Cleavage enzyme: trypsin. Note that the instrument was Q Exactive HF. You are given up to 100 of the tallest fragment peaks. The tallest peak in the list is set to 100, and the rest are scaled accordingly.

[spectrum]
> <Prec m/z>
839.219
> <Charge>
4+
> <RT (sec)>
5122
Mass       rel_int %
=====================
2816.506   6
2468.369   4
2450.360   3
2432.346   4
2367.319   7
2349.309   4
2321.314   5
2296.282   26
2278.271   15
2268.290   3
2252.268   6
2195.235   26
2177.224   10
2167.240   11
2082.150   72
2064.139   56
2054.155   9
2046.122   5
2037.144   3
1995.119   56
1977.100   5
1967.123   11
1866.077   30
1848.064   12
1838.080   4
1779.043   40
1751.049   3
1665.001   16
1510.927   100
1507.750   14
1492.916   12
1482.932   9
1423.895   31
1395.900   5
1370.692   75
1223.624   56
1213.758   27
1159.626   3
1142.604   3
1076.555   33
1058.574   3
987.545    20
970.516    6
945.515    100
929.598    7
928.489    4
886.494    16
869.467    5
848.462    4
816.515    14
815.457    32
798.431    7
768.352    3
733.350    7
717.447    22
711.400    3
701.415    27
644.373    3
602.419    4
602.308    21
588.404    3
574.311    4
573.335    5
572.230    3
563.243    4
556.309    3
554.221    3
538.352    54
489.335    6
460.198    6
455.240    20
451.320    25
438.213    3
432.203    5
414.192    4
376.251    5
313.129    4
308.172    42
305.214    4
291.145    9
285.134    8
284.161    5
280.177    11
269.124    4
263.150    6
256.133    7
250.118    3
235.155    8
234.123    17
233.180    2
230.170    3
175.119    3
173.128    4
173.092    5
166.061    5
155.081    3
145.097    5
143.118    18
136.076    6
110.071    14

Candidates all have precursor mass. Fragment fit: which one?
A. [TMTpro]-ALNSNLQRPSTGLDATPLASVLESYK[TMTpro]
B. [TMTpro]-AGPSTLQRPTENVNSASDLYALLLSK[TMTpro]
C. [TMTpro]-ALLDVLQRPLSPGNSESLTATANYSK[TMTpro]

C
Looking at matched b and y ions, we get 5 for A, 4 for B and 27 for C.

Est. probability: 0.99
What each peak is: y1 451.320, y2 538.352, y3 701.415, y4 815.457, y5 886.494, y6 987.545, y7 1058.574, y8 1159.626, b1 376.251, b2 489.335, b3 602.419, b4 717.447, b5 816.515, b6 929.598, b8 1213.758, b10 1423.895, b11 1510.927, b13 1665.001, b14 1779.043, b15 1866.077, b16 1995.119, b17 2082.150, b18 2195.235, b19 2296.282, b20 2367.319, b21 2468.369, b24 2816.506, y4-17 798.431, y5-17 869.467, y6-17 970.516, y8-17 1142.604, b11-18 1492.916, b15-18 1848.064, b16-18 1977.100, b17-18 2064.139, b18-18 2177.224, b19-18 2278.271, b20-18 2349.309, b21-18 2450.360, a10 1395.900, a11 1482.932, a14 1751.049, a15 1838.080, a16 1967.123, a17 2054.155, a18 2167.240, a19 2268.290, internal-TA-28 145.097, internal-PG 155.081, internal-TA 173.092, internal-PGN 269.124, internal-PGNSES 572.230, Y immonium 136.076, whole tag 305.214